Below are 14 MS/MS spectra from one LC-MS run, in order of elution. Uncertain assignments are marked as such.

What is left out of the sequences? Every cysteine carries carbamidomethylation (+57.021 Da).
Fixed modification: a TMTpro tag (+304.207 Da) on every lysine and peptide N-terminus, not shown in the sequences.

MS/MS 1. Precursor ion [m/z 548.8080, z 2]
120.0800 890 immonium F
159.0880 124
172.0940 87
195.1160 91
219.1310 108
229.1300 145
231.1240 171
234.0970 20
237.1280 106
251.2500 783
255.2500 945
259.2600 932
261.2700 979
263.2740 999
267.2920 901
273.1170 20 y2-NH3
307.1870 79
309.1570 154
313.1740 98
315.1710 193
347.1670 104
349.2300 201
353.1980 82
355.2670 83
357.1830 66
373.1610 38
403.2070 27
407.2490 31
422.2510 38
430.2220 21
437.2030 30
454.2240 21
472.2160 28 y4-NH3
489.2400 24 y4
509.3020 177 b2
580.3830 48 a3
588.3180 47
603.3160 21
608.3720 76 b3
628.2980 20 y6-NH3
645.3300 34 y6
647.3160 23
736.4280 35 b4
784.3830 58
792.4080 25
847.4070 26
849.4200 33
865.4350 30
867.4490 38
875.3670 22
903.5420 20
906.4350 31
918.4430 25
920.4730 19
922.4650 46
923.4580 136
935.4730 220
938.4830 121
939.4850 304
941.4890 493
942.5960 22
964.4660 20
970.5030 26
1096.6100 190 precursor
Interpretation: FGVQADR (probable)
PTMs: only the fixed ones | Intensity explained: 14% | Cleavages seen: 4 of 6 | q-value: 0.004 | Source protein: Src substrate cortactin (Cttn, G3HQ69)

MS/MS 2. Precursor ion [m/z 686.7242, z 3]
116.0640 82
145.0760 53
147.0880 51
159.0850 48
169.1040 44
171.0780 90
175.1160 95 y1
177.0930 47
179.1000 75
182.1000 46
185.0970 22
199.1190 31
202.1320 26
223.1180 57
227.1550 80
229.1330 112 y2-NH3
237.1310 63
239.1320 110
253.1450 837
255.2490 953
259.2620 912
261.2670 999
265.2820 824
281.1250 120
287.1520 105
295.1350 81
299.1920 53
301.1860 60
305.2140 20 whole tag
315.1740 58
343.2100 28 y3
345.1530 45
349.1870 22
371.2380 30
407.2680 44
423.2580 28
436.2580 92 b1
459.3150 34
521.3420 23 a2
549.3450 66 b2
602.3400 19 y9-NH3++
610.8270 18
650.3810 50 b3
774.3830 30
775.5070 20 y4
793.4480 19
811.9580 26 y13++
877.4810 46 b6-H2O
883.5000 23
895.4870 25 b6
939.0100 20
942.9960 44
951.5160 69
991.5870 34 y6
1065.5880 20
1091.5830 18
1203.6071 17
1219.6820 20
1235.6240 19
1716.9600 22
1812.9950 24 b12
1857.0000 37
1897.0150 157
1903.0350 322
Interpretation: MITTSGATSEKPAR (probable)
PTMs: only the fixed ones | Intensity explained: 9% | Cleavages seen: 9 of 13 | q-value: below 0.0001 | Source protein: Mitogen-activated protein kinase kinase kinase 7 (Map3k7, A0A9J7FFS7)

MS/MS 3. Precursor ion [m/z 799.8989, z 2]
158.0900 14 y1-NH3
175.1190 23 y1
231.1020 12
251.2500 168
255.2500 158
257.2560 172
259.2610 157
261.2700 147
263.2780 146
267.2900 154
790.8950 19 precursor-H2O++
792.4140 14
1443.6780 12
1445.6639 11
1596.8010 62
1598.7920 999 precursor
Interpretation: GNMLLSSGEACR (uncertain)

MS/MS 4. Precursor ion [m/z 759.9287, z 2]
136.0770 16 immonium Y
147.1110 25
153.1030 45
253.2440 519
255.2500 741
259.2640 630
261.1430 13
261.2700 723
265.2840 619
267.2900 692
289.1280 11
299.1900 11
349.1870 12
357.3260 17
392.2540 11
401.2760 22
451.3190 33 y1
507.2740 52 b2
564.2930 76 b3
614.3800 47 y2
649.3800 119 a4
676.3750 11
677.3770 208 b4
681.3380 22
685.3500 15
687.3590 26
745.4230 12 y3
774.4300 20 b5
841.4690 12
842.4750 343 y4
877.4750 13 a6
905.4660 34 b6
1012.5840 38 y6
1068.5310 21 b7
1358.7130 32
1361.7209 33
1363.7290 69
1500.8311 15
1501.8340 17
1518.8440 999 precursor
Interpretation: SDGIPMYK (probable)
PTMs: only the fixed ones | Intensity explained: 32% | Cleavages seen: 6 of 7 | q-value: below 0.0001 | Source protein: Testin (Tes, A0A9J7KEE1)

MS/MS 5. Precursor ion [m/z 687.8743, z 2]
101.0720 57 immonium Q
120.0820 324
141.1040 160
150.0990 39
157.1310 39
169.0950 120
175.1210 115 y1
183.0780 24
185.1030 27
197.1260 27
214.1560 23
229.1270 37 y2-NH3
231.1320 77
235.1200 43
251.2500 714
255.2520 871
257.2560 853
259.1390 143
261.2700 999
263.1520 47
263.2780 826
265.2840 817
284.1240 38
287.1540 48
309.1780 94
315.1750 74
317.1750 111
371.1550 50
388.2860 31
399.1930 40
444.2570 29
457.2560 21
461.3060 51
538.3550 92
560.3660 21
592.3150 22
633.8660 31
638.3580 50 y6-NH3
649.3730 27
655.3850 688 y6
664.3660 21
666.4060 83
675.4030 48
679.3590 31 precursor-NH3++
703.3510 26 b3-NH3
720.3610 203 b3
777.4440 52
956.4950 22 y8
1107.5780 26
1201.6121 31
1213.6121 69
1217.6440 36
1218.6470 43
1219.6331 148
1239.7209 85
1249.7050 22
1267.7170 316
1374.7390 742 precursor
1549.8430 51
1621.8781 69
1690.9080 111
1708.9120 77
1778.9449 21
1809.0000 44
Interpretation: NWDPAQLAR (probable)
PTMs: only the fixed ones | Intensity explained: 19% | Cleavages seen: 3 of 8 | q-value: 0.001

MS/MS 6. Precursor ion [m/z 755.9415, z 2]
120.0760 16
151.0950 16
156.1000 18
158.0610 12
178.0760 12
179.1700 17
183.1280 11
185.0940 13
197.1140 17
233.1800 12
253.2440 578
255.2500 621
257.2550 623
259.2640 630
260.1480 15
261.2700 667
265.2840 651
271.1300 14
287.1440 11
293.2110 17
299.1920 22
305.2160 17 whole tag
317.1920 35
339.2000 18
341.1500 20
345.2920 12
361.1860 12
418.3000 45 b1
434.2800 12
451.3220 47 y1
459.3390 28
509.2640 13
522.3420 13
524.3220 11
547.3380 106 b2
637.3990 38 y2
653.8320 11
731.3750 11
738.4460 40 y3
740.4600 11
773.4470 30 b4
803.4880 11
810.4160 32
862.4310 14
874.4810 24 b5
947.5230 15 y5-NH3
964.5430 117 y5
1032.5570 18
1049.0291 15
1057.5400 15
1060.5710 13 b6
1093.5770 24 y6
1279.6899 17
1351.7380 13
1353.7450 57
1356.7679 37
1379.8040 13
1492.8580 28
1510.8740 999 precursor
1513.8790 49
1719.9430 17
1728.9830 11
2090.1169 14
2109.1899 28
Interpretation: LEPETWK (probable)
PTMs: only the fixed ones | Intensity explained: 25% | Cleavages seen: 5 of 6 | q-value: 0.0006

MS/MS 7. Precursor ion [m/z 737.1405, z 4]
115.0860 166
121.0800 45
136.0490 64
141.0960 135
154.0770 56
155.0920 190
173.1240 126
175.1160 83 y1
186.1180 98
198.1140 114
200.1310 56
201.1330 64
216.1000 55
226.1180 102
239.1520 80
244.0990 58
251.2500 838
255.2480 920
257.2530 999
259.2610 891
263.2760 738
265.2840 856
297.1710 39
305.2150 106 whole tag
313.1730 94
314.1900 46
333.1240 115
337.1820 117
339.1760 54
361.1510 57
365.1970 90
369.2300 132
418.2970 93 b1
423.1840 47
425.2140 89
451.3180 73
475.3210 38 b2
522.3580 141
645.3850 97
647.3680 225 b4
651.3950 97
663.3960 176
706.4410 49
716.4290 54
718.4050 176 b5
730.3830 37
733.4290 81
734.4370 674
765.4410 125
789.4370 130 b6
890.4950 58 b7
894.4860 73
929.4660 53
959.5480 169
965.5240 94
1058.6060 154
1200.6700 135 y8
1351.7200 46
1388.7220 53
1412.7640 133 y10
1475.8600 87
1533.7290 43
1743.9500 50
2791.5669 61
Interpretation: IGGDAATTVNNNTPDFGFGGQKR (probable)
PTMs: only the fixed ones | Intensity explained: 11% | Cleavages seen: 9 of 22 | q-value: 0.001 | Source protein: Far upstream element-binding protein 2 (Khsrp, A0A8C2LVL8)

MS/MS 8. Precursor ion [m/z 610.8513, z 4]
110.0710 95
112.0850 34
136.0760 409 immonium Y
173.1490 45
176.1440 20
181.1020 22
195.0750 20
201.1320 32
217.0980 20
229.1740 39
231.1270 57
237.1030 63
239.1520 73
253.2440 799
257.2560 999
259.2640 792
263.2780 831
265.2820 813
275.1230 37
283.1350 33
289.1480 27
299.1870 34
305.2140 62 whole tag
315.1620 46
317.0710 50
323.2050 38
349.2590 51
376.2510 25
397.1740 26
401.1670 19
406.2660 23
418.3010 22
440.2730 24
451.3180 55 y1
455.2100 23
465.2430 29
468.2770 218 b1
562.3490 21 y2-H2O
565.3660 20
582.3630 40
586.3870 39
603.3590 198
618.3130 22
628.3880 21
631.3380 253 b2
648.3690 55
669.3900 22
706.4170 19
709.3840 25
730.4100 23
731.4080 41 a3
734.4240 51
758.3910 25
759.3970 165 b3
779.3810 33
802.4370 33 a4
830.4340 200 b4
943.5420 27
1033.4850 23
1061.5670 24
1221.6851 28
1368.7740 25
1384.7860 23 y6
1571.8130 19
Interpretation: YYQAILEENKEK (secure)
PTMs: only the fixed ones | Intensity explained: 20% | Cleavages seen: 6 of 11 | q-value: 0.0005 | Source protein: Tubulin tyrosine ligase-like family, member 12 (Ttll12, G3HXU0)

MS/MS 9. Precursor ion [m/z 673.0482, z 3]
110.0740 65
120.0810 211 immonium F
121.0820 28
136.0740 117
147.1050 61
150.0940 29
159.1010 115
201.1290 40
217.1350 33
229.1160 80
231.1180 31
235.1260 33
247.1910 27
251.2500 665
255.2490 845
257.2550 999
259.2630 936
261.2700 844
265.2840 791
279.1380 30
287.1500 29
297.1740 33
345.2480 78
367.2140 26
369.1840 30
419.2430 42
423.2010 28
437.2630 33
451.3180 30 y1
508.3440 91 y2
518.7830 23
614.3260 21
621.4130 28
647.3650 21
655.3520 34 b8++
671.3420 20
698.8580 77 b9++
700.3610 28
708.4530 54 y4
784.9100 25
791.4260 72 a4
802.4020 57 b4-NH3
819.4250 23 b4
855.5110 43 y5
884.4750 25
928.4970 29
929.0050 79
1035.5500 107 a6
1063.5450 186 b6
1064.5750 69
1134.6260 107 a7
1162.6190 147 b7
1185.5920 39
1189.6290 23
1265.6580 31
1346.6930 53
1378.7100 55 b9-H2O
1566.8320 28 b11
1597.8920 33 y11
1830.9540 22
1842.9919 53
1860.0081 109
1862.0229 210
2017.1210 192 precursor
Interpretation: DRNEPFVFSLGK (probable)
PTMs: only the fixed ones | Intensity explained: 18% | Cleavages seen: 8 of 11 | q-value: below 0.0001

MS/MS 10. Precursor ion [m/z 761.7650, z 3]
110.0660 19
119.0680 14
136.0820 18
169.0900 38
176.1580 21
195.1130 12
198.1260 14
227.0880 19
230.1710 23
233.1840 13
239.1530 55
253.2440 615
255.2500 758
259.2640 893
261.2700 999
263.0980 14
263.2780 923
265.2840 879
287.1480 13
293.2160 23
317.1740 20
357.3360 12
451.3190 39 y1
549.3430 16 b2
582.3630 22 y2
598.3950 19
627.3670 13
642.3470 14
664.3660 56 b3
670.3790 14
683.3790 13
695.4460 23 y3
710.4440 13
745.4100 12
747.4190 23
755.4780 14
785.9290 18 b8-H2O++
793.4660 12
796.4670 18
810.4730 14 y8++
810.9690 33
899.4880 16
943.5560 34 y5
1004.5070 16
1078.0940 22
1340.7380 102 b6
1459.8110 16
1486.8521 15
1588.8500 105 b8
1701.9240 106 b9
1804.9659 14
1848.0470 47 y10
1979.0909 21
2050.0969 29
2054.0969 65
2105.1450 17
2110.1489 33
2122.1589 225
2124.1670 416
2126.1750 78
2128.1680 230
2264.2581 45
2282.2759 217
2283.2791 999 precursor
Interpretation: MLDKEDFTIMK (probable)
PTMs: only the fixed ones | Intensity explained: 18% | Cleavages seen: 7 of 10 | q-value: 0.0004

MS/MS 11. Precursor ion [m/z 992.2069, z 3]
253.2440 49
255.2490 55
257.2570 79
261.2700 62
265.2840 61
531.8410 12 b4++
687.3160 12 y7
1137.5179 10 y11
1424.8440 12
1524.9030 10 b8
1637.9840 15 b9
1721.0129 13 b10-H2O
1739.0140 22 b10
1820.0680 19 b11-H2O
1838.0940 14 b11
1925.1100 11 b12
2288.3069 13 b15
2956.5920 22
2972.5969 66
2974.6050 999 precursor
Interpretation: LKPDTPYTITVSSLYPDGEGGR (probable)
PTMs: only the fixed ones | Intensity explained: 74% | Cleavages seen: 7 of 21 | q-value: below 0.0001

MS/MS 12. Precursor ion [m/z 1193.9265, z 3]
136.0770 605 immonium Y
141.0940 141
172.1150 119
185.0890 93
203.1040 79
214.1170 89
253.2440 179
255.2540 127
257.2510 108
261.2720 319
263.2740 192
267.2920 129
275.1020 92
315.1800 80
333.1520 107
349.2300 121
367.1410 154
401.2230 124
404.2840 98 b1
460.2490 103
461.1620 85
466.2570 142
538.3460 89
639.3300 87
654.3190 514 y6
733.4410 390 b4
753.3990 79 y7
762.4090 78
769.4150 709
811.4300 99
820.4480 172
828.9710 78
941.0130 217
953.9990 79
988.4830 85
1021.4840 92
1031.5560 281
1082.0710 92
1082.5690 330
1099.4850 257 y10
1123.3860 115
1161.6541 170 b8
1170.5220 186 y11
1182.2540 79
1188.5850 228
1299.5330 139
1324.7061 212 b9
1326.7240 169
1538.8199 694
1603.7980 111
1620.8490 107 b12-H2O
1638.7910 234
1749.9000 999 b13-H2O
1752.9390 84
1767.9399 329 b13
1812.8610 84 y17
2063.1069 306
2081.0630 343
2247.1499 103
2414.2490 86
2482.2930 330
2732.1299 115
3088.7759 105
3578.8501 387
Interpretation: VSLEPSIMYNVTELNSVTQAGECVSTFGSR (probable)
PTMs: only the fixed ones | Intensity explained: 32% | Cleavages seen: 9 of 29 | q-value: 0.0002

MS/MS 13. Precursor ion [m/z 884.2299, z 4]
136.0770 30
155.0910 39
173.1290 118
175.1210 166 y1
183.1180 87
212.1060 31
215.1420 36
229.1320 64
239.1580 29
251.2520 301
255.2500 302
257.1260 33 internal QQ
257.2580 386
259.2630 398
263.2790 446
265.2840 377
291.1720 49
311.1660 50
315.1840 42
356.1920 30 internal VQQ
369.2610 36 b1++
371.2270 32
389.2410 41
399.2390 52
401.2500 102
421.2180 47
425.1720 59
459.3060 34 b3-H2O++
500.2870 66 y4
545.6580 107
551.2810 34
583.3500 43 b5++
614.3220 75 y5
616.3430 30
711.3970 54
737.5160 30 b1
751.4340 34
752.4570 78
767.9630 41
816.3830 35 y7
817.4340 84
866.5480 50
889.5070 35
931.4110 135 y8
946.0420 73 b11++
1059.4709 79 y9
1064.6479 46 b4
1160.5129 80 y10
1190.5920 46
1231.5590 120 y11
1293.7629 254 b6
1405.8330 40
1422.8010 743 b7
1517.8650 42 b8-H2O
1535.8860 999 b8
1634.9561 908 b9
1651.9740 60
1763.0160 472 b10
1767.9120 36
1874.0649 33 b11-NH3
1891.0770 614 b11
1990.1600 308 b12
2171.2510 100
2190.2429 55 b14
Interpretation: KPTETQELVQQVLSLATQDSDNPDLR (secure)
PTMs: only the fixed ones | Intensity explained: 58% | Cleavages seen: 19 of 25 | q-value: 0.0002

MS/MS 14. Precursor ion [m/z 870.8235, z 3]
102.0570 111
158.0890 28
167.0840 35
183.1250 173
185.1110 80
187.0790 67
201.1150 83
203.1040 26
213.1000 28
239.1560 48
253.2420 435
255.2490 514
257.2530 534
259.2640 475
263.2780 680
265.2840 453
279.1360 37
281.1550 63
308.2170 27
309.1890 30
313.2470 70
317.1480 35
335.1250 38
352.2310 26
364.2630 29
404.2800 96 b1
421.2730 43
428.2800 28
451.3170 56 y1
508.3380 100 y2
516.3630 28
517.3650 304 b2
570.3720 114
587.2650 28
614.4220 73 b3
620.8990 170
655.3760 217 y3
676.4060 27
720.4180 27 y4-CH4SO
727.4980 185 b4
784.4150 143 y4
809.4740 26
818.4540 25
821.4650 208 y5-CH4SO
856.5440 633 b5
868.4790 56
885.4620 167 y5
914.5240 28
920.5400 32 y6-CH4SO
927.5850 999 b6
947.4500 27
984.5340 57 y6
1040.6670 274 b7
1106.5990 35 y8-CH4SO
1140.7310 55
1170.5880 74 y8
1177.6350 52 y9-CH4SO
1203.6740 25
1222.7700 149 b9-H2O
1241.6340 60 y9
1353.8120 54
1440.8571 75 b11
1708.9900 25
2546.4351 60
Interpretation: VLPLEALVTEAGEVTEM[+15.9949]GK (secure)
PTMs: oxidation on M17 | Intensity explained: 45% | Cleavages seen: 15 of 18 | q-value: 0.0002

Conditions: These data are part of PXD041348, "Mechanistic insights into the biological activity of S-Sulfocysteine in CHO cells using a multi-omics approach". The sample under study is from Cricetulus griseus. The study examines how S-sulfocysteine, a cysteine derivative used in feeds, is taken up and metabolized by antibody-producing CHO-K1 GS cells during a fed-batch process. Cells fed cysteine or S-sulfocysteine were sampled over culture days for metabolomics and TMT-based proteomics. These runs are high-pH fractions of one TMT-multiplexed day-10 proteome sample. The protease used was trypsin. Spectra from timsTOF Pro.